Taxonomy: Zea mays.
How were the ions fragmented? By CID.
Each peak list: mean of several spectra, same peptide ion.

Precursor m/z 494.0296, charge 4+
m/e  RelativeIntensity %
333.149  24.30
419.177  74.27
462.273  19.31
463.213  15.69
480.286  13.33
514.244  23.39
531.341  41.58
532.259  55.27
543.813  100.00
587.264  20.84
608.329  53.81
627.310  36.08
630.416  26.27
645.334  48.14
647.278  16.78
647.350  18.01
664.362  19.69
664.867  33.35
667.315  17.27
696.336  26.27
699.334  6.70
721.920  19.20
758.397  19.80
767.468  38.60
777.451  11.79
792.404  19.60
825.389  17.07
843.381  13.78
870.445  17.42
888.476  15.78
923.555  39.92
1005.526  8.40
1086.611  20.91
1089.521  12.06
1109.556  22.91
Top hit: HGHSLLLEYGVHVASIIK, probability 0.99
Molecular formula: C91H145N25O24
Calculated monoisotopic mass: 1972.0894 Da
Bonds covered: 9 of 17
Assignments:
419.177  b4
462.273  y9++
463.213  internal LEYG
514.244  b5-H2O
531.341  y5
532.259  b5
543.813  y10++
608.329  y11++
627.310  b6-H2O
630.416  y6
645.334  b6
664.867  y12++
767.468  y7
923.555  y9
1086.611  y10
1089.521  b10-H2O